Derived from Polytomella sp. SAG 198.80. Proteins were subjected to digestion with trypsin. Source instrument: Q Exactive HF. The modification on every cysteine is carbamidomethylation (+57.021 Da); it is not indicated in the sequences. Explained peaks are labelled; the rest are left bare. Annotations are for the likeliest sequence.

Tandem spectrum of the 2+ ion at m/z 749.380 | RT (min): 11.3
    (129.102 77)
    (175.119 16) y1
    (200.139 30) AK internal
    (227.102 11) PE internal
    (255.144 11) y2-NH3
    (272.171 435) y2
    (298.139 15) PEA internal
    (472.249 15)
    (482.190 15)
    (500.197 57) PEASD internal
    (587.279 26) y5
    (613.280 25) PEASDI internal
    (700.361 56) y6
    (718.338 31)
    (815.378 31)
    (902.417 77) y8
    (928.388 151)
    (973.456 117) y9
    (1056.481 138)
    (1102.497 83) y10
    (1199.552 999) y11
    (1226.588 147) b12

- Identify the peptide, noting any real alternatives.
  VAKPEASDIAEDPR
P(correct): 99%
Could also be: none in contention

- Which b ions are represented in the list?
  b12.

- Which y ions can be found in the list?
  y1, y2, y5, y6, y8, y9, y10 and y11.